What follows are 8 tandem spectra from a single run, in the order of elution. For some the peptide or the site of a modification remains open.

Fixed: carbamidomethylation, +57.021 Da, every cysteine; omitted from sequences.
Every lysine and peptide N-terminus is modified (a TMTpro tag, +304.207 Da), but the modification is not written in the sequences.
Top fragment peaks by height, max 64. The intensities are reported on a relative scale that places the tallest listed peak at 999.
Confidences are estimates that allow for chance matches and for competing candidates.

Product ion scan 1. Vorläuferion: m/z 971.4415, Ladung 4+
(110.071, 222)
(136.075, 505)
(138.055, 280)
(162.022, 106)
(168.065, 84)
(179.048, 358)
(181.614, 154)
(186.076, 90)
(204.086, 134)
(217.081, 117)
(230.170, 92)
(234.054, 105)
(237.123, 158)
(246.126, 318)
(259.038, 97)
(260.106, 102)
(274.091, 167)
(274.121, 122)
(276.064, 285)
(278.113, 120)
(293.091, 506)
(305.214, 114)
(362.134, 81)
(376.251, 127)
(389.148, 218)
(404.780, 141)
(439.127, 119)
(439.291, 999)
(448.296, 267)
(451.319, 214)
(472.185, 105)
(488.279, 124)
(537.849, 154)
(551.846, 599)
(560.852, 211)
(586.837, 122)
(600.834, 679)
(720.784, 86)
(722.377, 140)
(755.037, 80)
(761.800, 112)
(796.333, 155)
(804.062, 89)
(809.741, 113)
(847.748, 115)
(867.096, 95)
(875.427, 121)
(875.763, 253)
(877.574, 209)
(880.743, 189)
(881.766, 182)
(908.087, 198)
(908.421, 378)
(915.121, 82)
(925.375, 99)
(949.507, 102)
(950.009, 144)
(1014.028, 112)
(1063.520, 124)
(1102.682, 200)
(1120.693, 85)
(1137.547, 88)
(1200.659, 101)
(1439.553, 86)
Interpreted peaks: y1 +C at 179.048, y2 +N at 293.091, b1 +A at 376.251, b2++ +K at 404.780, b3++ +S[+79.9663] at 488.279, b5 +PQ at 1200.659, b5++ at 600.834, y2-NH3 at 276.064, y3-NH3 at 439.127, b3-H3PO4 at 877.574, b3-H3PO4++ at 439.291, b5-H3PO4 at 1102.682, b5-H3PO4++ at 551.846, b12-H3PO4++ at 949.507, b13-H3PO4++ at 1014.028, int. DT at 217.081, int. CL-CO at 246.126, int. VC at 260.106, int. CL at 274.121, int. YN at 278.113, int. CLD at 389.148, imm. H at 110.071, imm. Y at 136.075, whole tag at 305.214, b12-H3PO4++ isotope at 950.009
Peptide candidates:
1) AKS[+79.9663]PQPPVEEEDEHFDDTVVCLDTYNC - strong, 90%
Molecular formula: C151[13C]14H251N36[15N]4O61PS2
Theoretical neutral mass: 3881.7298 Da
Order taken from the database: P4-Q5, P6-Y25

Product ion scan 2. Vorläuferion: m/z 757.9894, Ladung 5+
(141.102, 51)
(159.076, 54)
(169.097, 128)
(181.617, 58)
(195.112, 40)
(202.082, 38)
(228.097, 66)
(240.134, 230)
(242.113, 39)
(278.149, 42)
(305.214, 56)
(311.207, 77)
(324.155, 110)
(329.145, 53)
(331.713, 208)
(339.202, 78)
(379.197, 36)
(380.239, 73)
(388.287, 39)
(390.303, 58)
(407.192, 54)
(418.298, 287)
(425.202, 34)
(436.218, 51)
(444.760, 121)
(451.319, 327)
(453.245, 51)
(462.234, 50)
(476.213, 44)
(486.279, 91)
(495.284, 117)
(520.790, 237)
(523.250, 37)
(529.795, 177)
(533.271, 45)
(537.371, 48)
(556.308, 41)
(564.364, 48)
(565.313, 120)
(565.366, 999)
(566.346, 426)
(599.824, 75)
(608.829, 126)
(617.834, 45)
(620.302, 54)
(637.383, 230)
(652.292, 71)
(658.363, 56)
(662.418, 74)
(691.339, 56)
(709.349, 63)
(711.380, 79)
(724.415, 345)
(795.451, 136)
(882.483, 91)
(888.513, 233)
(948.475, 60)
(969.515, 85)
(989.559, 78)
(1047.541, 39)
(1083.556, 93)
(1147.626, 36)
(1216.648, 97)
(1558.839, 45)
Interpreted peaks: y1 +K at 451.319, y2 +D at 566.346, y3 +A at 637.383, y4 +S at 724.415, y5 +A at 795.451, y6 +S at 882.483, y7 +S at 969.515, y8 +N at 1083.556, y12++ at 711.380, b1 +I at 418.298, b2 +F at 565.366, b3 +P at 662.418, b5 +PE at 888.513, b6 +T at 989.559, b9-H3PO4 at 1216.648, b13-H3PO4 at 1558.839, a1 at 390.303, a2 at 537.371, int. AP-CO at 141.102, int. AS at 159.076, int. AP at 169.097, int. PP at 195.112, int. NS at 202.082, int. APA at 240.134, int. PPE at 324.155, int. PAAV at 339.202, int. PPPS at 379.197, int. PPET at 425.202, int. PAAVN at 453.245, whole tag at 305.214
Peptide candidates:
1) IFPPETS[+79.9663]ASVAATPPPSTASAPAAVNSSASADK - strong, 85%
2) IFPPETSAS[+79.9663]VAATPPPSTASAPAAVNSSASADK - very weak, 5%
The site of the modification is ambiguous.
Molecular formula: C150[13C]14H264N37[15N]4O58P
Theoretical neutral mass: 3784.9058 Da
Order taken from the database: P4-E5, S7-A21, P22-V25

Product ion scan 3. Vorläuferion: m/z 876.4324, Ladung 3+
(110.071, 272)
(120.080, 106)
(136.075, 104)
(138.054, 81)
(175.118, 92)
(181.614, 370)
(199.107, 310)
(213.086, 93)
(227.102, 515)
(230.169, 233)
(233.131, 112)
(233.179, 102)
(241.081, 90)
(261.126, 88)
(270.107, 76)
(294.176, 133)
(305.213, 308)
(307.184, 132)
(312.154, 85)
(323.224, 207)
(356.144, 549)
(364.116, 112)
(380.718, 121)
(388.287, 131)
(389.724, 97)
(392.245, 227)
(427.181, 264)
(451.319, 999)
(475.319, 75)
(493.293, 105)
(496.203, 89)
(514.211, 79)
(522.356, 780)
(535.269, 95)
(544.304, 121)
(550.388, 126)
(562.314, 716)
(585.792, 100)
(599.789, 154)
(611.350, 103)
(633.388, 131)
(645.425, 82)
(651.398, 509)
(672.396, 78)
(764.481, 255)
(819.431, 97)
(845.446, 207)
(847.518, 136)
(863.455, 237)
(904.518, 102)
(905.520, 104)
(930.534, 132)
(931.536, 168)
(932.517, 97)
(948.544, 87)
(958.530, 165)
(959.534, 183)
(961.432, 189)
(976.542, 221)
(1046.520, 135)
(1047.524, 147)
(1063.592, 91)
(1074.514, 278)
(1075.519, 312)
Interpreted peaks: y1 +K at 451.319, y2 +A at 522.356, y3 +E at 651.398, y4 +L at 764.481, b1 +S at 392.245, b2 +T at 493.293, b6 at 961.432, b7 +I at 1074.514, y3-H2O at 633.388, y5-CH4SO at 847.518, y7-CH4SO at 1063.592, b3-H3PO4 at 562.314, b6-H3PO4 at 863.455, b7-H3PO4 at 976.542, a7 at 1046.520, int. PEE at 356.144, int. SEM[+15.9949] at 364.116, int. PEEA at 427.181, int. PEEAS at 514.211, imm. F at 120.080, whole tag at 305.213, a7 isotope at 1047.524, b7 isotope at 1075.519
Peptide candidates:
1) STS[+79.9663]PFGIPEEASEM[+15.9949]LEAK - very strong, 98%
Molecular formula: C99[13C]14H182N21[15N]4O41PS
Theoretical neutral mass: 2626.2734 Da
Order taken from the database: S3-G6, P8-M14

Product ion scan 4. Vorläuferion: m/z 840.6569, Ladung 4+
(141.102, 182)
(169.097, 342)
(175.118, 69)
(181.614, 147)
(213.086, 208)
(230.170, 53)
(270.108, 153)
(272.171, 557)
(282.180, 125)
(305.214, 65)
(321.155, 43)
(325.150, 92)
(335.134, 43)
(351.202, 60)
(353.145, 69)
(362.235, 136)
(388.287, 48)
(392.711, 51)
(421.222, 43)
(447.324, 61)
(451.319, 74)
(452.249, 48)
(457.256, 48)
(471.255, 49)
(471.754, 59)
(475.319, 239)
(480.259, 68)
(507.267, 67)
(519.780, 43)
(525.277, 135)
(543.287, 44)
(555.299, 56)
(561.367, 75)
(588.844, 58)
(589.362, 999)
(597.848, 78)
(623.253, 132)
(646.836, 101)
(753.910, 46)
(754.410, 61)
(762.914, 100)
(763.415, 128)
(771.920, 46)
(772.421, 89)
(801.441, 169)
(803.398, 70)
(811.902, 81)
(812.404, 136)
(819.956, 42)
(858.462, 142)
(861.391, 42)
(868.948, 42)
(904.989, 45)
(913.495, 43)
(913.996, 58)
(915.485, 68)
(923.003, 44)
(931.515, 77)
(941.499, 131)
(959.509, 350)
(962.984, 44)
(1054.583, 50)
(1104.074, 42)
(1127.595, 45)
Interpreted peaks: y1 +R at 175.118, y2 +P at 272.171, y5 +PSS[+79.9663] at 623.253, b1 +G at 362.235, b2 +L at 475.319, b3 +N at 589.362, b5 +PD at 801.441, b6 +G at 858.462, b7 +T at 959.509, b9 +PA at 1127.595, y5-H3PO4 at 525.277, y9-H3PO4++ at 646.836, b7-H2O at 941.499, a2 at 447.324, a3 at 561.367, a7 at 931.515, int. PA-CO at 141.102, int. PA at 169.097, int. PD at 213.086, int. PDG at 270.108, int. PAL at 282.180, whole tag at 305.214
Peptide candidates:
1) GLNPDGTPALSTLGGFS[+79.9663]PAS[+79.9663]KPSS[+79.9663]PR - weak, 50%
2) GLNPDGTPALS[+79.9663]TLGGFSPAS[+79.9663]KPSS[+79.9663]PR - very weak, 10%
3) GLNPDGTPALSTLGGFS[+79.9663]PAS[+79.9663]KPS[+79.9663]SPR - very weak, 5%
4) GLNPDGTPALST[+79.9663]LGGFSPAS[+79.9663]KPSS[+79.9663]PR - very weak, 5%
5) something unlisted - very weak, 30%
The site of the modification is ambiguous.

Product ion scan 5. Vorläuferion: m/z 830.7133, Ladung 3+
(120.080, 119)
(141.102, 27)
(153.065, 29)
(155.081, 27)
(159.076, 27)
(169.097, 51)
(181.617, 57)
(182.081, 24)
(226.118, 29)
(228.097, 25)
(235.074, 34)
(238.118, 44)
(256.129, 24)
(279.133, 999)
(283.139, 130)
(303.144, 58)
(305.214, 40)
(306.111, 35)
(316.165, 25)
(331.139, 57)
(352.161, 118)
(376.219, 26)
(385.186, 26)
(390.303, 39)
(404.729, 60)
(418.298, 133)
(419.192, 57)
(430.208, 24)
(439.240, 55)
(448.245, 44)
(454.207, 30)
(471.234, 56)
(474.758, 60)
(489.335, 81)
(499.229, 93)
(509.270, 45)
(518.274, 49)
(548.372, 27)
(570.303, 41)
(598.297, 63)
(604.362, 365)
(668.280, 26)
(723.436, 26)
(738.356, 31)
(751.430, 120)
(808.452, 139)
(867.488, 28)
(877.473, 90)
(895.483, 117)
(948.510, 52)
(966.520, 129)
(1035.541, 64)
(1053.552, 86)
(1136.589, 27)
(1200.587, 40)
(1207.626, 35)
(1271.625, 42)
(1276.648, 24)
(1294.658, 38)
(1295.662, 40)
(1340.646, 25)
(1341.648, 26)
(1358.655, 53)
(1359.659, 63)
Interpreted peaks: y1 +Y at 182.081, y2 +P at 279.133, b1 +L at 418.298, b2 +A at 489.335, b3 +D at 604.362, b4 +F at 751.430, b5 +G at 808.452, b6 +S at 895.483, b7 +A at 966.520, b8 +S at 1053.552, b9 +M[+15.9949] at 1200.587, b10 +A at 1271.625, b11 +S at 1358.655, y4-H3PO4 at 419.192, b6-H2O at 877.473, b7-H2O at 948.510, b8-H2O at 1035.541, b9-CH4SO at 1136.589, b10-CH4SO at 1207.626, b11-CH4SO at 1294.658, b11-H2O at 1340.646, a1 at 390.303, a4 at 723.436, a6 at 867.488, int. PA-CO at 141.102, int. SA at 159.076, int. PA at 169.097, int. SM[+15.9949] at 235.074, int. ASP-H2O at 238.118, int. ASP at 256.129, int. PAN at 283.139, int. ASM[+15.9949] at 306.111, imm. F at 120.080, whole tag at 305.214, b11-CH4SO isotope at 1295.662, b11-H2O isotope at 1341.648, b11 isotope at 1359.659
Peptide candidates:
1) LADFGSASM[+15.9949]ASPANSFVGT[+79.9663]PY - weak, 60%
2) LADFGSASM[+15.9949]ASPANS[+79.9663]FVGTPY - very weak, 30%
3) LADFGSASM[+15.9949]AS[+79.9663]PANSFVGTPY - very weak, 5%
The site of the modification is ambiguous.

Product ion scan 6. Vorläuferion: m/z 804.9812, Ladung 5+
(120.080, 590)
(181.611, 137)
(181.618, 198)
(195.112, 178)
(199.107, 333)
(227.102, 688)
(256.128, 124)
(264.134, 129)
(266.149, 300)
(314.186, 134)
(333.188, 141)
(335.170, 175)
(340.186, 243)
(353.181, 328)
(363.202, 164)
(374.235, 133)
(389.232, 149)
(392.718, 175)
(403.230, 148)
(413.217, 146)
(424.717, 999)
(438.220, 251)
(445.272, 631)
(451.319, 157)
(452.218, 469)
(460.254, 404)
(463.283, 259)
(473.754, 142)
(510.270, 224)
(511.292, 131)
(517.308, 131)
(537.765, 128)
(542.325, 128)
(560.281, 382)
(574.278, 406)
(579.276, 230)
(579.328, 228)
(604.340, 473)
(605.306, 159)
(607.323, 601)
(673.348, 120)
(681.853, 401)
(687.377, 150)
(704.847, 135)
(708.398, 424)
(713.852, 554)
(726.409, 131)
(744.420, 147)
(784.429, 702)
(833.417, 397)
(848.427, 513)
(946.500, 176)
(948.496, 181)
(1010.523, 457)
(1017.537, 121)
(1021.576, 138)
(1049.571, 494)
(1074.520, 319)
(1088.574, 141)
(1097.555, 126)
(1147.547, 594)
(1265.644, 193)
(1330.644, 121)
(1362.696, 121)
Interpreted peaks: y3 +ASR at 333.188, y5 +AL at 517.308, y6 +S at 604.340, y8 +PM[+15.9949] at 848.427, y8++ at 424.717, y10 +PE at 1074.520, y10++ at 537.765, y14++ at 713.852, y7-CH4SO at 687.377, y8-CH4SO at 784.429, y8-CH4SO++ at 392.718, y10-CH4SO at 1010.523, y11-CH4SO at 1097.555, y13-CH4SO at 1265.644, y14-CH4SO at 1362.696, y14-CH4SO++ at 681.853, y14-H2O++ at 704.847, y26-H2O++ at 1330.644, b2-H3PO4 at 445.272, b3-H3PO4 at 542.325, b8-H3PO4 at 1147.547, int. PAS at 256.128, int. APP at 266.149, int. PEL at 340.186, int. PPAS at 353.181, int. PPPA at 363.202, int. PPAF at 413.217, int. PPPPA at 460.254, int. PPPAF at 510.270, int. PPASPE at 579.276, int. PPPPAF at 607.323, imm. F at 120.080
Peptide candidates:
1) S[+79.9663]APPS[+79.9663]PPFPPPPAFPELAACTPPASPEPM[+15.9949]SALASR as its M+1 isotope - strong, 90%
Molecular formula: C169[13C]7H270N40[15N]2O57P2S2
Theoretical neutral mass: 4018.8612 Da
Order taken from the database: S1-T21, P22-S25, P26-E27, P28-M29, A31-L32, A33-R35

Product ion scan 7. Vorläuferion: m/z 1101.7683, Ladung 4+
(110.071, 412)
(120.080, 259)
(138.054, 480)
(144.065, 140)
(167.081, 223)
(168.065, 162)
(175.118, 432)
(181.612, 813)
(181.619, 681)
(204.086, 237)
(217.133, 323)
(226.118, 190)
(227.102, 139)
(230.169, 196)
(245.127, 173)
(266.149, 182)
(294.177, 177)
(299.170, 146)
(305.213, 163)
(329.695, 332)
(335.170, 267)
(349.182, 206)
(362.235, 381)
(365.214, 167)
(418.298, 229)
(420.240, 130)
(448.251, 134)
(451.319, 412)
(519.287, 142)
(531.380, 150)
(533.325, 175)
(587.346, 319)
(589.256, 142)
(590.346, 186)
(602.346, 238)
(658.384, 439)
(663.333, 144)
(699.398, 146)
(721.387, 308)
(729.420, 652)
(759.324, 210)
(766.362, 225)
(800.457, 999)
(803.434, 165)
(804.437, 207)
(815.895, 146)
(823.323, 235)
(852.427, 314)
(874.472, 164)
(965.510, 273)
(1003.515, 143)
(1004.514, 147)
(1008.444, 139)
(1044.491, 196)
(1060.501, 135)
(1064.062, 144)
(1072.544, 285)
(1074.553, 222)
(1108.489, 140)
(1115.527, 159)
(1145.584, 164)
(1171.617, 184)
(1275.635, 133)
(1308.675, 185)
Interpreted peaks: y1 +R at 175.118, y9 at 1072.544, y10 +V at 1171.617, y11 +H at 1308.675, b1 +D at 420.240, b2 +L at 533.325, b3 +G at 590.346, b4 +M at 721.387, b5 +M at 852.427, b6 +I at 965.510, b11++ at 766.362, b12++ +V at 815.895, y2-NH3 at 245.127, imm. H at 110.071, whole tag at 305.213
Peptide candidates:
1) DLGMMIHEQGDVIDS[+79.9663]IEAN[+0.9840]VENAEVHVQQANQQLSR as its M+1 isotope - weak, 45%
2) DLGMMIHEQGDVIDS[+79.9663]IEANVEN[+0.9840]AEVHVQQANQQLSR as its M+1 isotope - very weak, 35%
3) DLGMMIHEQGDVIDS[+79.9663]IEANVENAEVHVQQANQQLSR as its M+2 isotope - very weak, 5%
Deamidation and a 13C precursor both add about 1 Da.

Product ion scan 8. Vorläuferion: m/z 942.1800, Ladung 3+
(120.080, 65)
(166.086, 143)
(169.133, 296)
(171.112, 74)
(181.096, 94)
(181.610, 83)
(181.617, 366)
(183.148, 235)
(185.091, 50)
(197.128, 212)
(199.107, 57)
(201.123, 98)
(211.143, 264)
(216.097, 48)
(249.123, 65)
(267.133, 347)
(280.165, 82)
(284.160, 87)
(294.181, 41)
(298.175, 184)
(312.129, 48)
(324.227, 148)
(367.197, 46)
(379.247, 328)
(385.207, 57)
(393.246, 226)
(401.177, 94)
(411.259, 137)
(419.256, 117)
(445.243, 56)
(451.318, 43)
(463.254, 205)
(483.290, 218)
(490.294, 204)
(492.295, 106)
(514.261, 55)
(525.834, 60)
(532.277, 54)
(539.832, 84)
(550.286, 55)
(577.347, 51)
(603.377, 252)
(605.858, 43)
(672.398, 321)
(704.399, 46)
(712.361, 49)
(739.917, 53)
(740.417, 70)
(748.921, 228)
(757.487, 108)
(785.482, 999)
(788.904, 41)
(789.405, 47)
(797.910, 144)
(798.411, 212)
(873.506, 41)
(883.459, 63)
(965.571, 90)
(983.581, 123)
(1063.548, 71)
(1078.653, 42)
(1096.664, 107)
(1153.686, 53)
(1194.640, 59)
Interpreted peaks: y1 +F at 166.086, y2 +T at 267.133, y4 +PV at 463.254, y5 +S at 550.286, y8 +PLL at 873.506, b1 +N at 419.256, b2 +A at 490.294, b3 +I at 603.377, b5 +S[+79.9663]L at 883.459, b8 +PTI at 1194.640, y2-H2O at 249.123, y4-H2O at 445.243, y5-H2O at 532.277, b4-H3PO4 at 672.398, b5-H3PO4 at 785.482, b7-H3PO4 at 983.581, b7-H2O at 1063.548, b8-H3PO4 at 1096.664, b9-H3PO4 at 1153.686, int. LSP-H2O at 280.165, int. SPV at 284.160, int. LSP at 298.175, int. LPL at 324.227, int. SPVT at 385.207, int. PLLS at 411.259, imm. F at 120.080
Peptide candidates:
1) NAIS[+79.9663]LPTIGGSQALMLPLLSPVTF - very strong, 99%
Molecular formula: C120[13C]7H212N27[15N]2O38PS
Theoretical neutral mass: 2823.5182 Da
Order taken from the database: S4-L5, P6-I8, G9-L16, P17-L19, P21-V22

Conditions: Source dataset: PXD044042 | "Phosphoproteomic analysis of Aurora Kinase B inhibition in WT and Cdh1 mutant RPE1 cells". The material is from Homo sapiens. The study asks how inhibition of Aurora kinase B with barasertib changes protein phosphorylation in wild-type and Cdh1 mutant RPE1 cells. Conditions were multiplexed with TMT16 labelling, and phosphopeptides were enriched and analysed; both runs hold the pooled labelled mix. Recorded for this sample: strain: RPE1; material: cells; tmt mix: wild type and Cdh1 mutant, barasertib and untreated. The peptides come from proteins digested with trypsin. Instrument: Orbitrap Eclipse (fragmentation by HCD).